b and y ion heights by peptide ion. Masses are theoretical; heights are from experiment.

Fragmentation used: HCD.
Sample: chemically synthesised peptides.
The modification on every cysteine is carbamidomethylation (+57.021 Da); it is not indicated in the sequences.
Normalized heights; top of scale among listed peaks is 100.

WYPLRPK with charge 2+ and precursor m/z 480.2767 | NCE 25
mz:147.113, int:1, id:y1
mz:244.166, int:1, id:y2
mz:305.705, int:21, id:y5(2+)
mz:350.150, int:16, id:b2
mz:387.237, int:2, id:y6(2+)
mz:400.267, int:1, id:y3
mz:407.224, int:1, id:b6(2+)
mz:447.203, int:1, id:b3
mz:513.351, int:2, id:y4
mz:610.404, int:100, id:y5
mz:716.388, int:1, id:b5
mz:773.467, int:4, id:y6

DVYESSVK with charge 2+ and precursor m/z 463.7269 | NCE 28
mz:147.113, int:4, id:y1
mz:215.103, int:20, id:b2
mz:246.181, int:2, id:y2
mz:333.213, int:2, id:y3
mz:356.679, int:10, id:y6(2+)
mz:378.166, int:1, id:b3
mz:406.213, int:2, id:y7(2+)
mz:420.245, int:12, id:y4
mz:549.288, int:18, id:y5
mz:712.351, int:100, id:y6

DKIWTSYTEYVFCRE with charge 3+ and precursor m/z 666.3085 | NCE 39
mz:148.060, int:13, id:y1
mz:244.129, int:12, id:b2
mz:304.162, int:9, id:y2
mz:306.134, int:3, id:y4(2+)
mz:357.213, int:12, id:b3
mz:464.192, int:34, id:y3
mz:543.293, int:6, id:b4
mz:611.261, int:100, id:y4
mz:644.340, int:5, id:b5
mz:710.329, int:46, id:y5
mz:731.372, int:6, id:b6
mz:873.392, int:33, id:y6
mz:894.436, int:3, id:b7
mz:1002.435, int:11, id:y7
mz:1103.483, int:5, id:y8
mz:1124.526, int:4, id:b9

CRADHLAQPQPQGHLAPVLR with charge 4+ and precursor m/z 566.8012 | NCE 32
mz:175.119, int:12, id:y1
mz:242.666, int:3, id:y4(2+)
mz:320.635, int:75, id:b5(2+)
mz:377.177, int:61, id:b6(2+)
mz:403.256, int:8, id:y7(2+)
mz:412.695, int:62, id:b7(2+)
mz:431.767, int:6, id:y8(2+)
mz:438.254, int:9, id:y12(3+)
mz:476.725, int:66, id:b8(2+)
mz:484.324, int:45, id:y4
mz:495.796, int:3, id:y9(2+)
mz:503.203, int:25, id:b4
mz:525.251, int:6, id:b9(2+)
mz:532.920, int:13, id:b14(3+)
mz:544.322, int:100, id:y10(2+)
mz:555.361, int:41, id:y5
mz:570.615, int:4, id:b15(3+)
mz:589.280, int:17, id:b10(2+)
mz:640.262, int:81, id:b5
mz:656.878, int:76, id:y12(2+)
mz:668.445, int:31, id:y6
mz:730.347, int:9, id:b13(2+)
mz:753.346, int:9, id:b6
mz:756.426, int:10, id:y14(2+)
mz:798.876, int:4, id:b14(2+)
mz:805.504, int:6, id:y7
mz:824.383, int:22, id:b7
mz:862.526, int:18, id:y8
mz:952.442, int:13, id:b8
mz:990.584, int:5, id:y9
mz:1087.637, int:43, id:y10
mz:1312.748, int:6, id:y12

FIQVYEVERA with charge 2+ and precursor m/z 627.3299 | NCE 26
mz:246.156, int:6, id:y2
mz:261.160, int:29, id:b2
mz:375.199, int:12, id:y3
mz:383.690, int:6, id:y6(2+)
mz:389.218, int:57, id:b3
mz:474.267, int:19, id:y4
mz:497.254, int:16, id:y8(2+)
mz:553.796, int:3, id:y9(2+)
mz:582.806, int:2, id:b9(2+)
mz:603.310, int:31, id:y5
mz:651.350, int:2, id:b5
mz:766.373, int:100, id:y6
mz:780.393, int:2, id:b6
mz:865.441, int:74, id:y7
mz:879.461, int:1, id:b7
mz:993.500, int:91, id:y8
mz:1106.584, int:3, id:y9

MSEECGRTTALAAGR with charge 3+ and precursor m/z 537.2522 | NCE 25
mz:175.119, int:1, id:y1
mz:187.611, int:1, id:y4(2+)
mz:219.080, int:12, id:b2
mz:232.140, int:1, id:y2
mz:244.153, int:1, id:y5(2+)
mz:279.672, int:1, id:y6(2+)
mz:303.178, int:4, id:y3
mz:330.195, int:1, id:y7(2+)
mz:348.122, int:2, id:b3
mz:374.215, int:9, id:y4
mz:380.719, int:1, id:y8(2+)
mz:425.663, int:1, id:b7(2+)
mz:458.770, int:1, id:y9(2+)
mz:476.187, int:1, id:b8(2+)
mz:477.165, int:2, id:b4
mz:487.281, int:6, id:y10(2+)
mz:526.710, int:2, id:b9(2+)
mz:558.336, int:6, id:y6
mz:562.229, int:3, id:b10(2+)
mz:567.296, int:18, id:y11(2+)
mz:618.771, int:1, id:b11(2+)
mz:631.817, int:26, id:y12(2+)
mz:637.196, int:1, id:b5
mz:654.290, int:1, id:b12(2+)
mz:659.383, int:1, id:y7
mz:696.338, int:56, id:y13(2+)
mz:739.854, int:100, id:y14(2+)
mz:760.431, int:1, id:y8
mz:850.318, int:1, id:b7
mz:951.366, int:1, id:b8
mz:1052.414, int:1, id:b9
mz:1123.451, int:1, id:b10
mz:1236.535, int:1, id:b11

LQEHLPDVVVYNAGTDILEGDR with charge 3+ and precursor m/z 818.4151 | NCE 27
mz:175.119, int:4, id:y1
mz:242.150, int:4, id:b2
mz:347.167, int:5, id:y3
mz:466.745, int:5, id:b8(2+)
mz:476.210, int:4, id:y4
mz:516.280, int:14, id:b9(2+)
mz:565.814, int:8, id:b10(2+)
mz:589.294, int:5, id:y5
mz:621.336, int:9, id:b5
mz:702.378, int:5, id:y6
mz:704.367, int:3, id:b12(2+)
mz:739.886, int:9, id:b13(2+)
mz:817.405, int:10, id:y7
mz:818.920, int:100, id:b15(2+)
mz:918.453, int:11, id:y8
mz:932.484, int:12, id:b8
mz:975.474, int:29, id:y9
mz:1031.552, int:23, id:b9
mz:1046.511, int:16, id:y10
mz:1106.548, int:4, id:y20(2+)
mz:1130.620, int:16, id:b10
mz:1160.554, int:11, id:y11
mz:1323.618, int:8, id:y12

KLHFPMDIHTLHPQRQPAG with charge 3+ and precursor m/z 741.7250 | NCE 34
mz:147.076, int:3, id:y2
mz:242.186, int:7, id:b2
mz:244.129, int:12, id:y3
mz:377.204, int:4, id:y7(2+)
mz:377.707, int:3, id:b6(2+)
mz:379.245, int:16, id:b3
mz:445.733, int:7, id:y8(2+)
mz:526.314, int:14, id:b4
mz:528.289, int:8, id:y5
mz:552.799, int:4, id:y10(2+)
mz:560.292, int:3, id:b9(2+)
mz:610.816, int:4, id:b10(2+)
mz:621.329, int:9, id:y11(2+)
mz:656.347, int:5, id:y6
mz:677.871, int:8, id:y12(2+)
mz:735.384, int:3, id:y13(2+)
mz:735.887, int:5, id:b12(2+)
mz:753.400, int:100, id:y7
mz:754.407, int:30, id:b6
mz:800.904, int:4, id:y14(2+)
mz:849.431, int:34, id:y15(2+)
mz:869.434, int:5, id:b7
mz:890.459, int:30, id:y8
mz:922.965, int:11, id:y16(2+)
mz:982.518, int:6, id:b8
mz:991.494, int:8, id:y17(2+)
mz:1003.543, int:16, id:y9
mz:1104.591, int:14, id:y10
mz:1241.650, int:8, id:y11

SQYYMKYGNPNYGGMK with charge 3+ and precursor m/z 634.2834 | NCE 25
mz:147.113, int:6, id:y1
mz:216.098, int:39, id:b2
mz:379.161, int:9, id:b3
mz:383.681, int:15, id:y7(2+)
mz:392.196, int:2, id:y4
mz:555.260, int:3, id:y5
mz:614.793, int:7, id:y11(2+)
mz:680.313, int:17, id:y12(2+)
mz:761.844, int:35, id:y13(2+)
mz:766.355, int:19, id:y7
mz:843.376, int:100, id:y14(2+)
mz:937.420, int:7, id:y9
mz:1100.483, int:6, id:y10

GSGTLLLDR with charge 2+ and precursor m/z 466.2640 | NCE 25
mz:145.061, int:17, id:b2
mz:175.119, int:10, id:y1
mz:202.082, int:2, id:b3
mz:290.146, int:15, id:y2
mz:303.130, int:16, id:b4
mz:315.203, int:5, id:y5(2+)
mz:365.727, int:3, id:y6(2+)
mz:394.237, int:3, id:y7(2+)
mz:403.230, int:58, id:y3
mz:416.214, int:8, id:b5
mz:437.753, int:1, id:y8(2+)
mz:516.314, int:100, id:y4
mz:529.298, int:3, id:b6
mz:629.398, int:68, id:y5
mz:642.382, int:1, id:b7
mz:730.446, int:13, id:y6
mz:787.467, int:43, id:y7

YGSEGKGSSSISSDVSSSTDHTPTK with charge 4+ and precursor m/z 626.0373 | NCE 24
mz:147.113, int:3, id:y1
mz:221.092, int:19, id:b2
mz:308.124, int:3, id:b3
mz:345.213, int:4, id:y3
mz:454.544, int:3, id:y13(3+)
mz:470.704, int:4, id:b10(2+)
mz:483.555, int:5, id:y14(3+)
mz:487.233, int:3, id:y9(2+)
mz:521.250, int:4, id:y15(3+)
mz:527.246, int:4, id:b11(2+)
mz:530.749, int:13, id:y10(2+)
mz:570.762, int:5, id:b12(2+)
mz:580.283, int:9, id:y11(2+)
mz:608.282, int:4, id:y18(3+)
mz:622.283, int:23, id:b6
mz:627.289, int:5, id:y19(3+)
mz:637.797, int:18, id:y12(2+)
mz:671.792, int:8, id:b14(2+)
mz:681.313, int:27, id:y13(2+)
mz:688.994, int:7, id:y21(3+)
mz:724.829, int:100, id:y14(2+)
mz:732.008, int:7, id:y22(3+)
mz:761.019, int:35, id:y23(3+)
mz:780.026, int:52, id:y24(3+)
mz:781.371, int:13, id:y15(2+)
mz:824.887, int:8, id:y16(2+)
mz:853.369, int:4, id:b9
mz:868.403, int:4, id:y17(2+)
mz:886.427, int:4, id:y8
mz:940.401, int:17, id:b10
mz:973.458, int:5, id:y9
mz:1053.485, int:6, id:b11
mz:1060.491, int:7, id:y10

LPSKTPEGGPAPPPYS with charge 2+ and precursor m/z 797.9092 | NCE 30
mz:106.050, int:1, id:y1
mz:211.144, int:2, id:b2
mz:269.113, int:2, id:y2
mz:298.176, int:1, id:b3
mz:366.166, int:13, id:y3
mz:426.271, int:3, id:b4
mz:434.232, int:1, id:b9(2+)
mz:463.219, int:55, id:y4
mz:482.759, int:1, id:b10(2+)
mz:518.277, int:3, id:b11(2+)
mz:527.319, int:7, id:b5
mz:560.271, int:100, id:y5
mz:566.803, int:5, id:b12(2+)
mz:615.330, int:4, id:b13(2+)
mz:624.372, int:1, id:b6
mz:631.309, int:1, id:y6
mz:663.856, int:1, id:b14(2+)
mz:692.841, int:1, id:y14(2+)
mz:728.361, int:1, id:y7
mz:741.367, int:3, id:y15(2+)
mz:745.388, int:2, id:b15(2+)
mz:753.414, int:2, id:b7
mz:785.383, int:1, id:y8
mz:810.436, int:1, id:b8
mz:842.404, int:1, id:y9
mz:867.457, int:3, id:b9
mz:964.510, int:1, id:b10
mz:971.447, int:1, id:y10
mz:1035.547, int:36, id:b11
mz:1068.500, int:2, id:y11
mz:1132.600, int:6, id:b12
mz:1169.547, int:1, id:y12
mz:1229.652, int:1, id:b13
mz:1297.642, int:1, id:y13
mz:1384.674, int:1, id:y14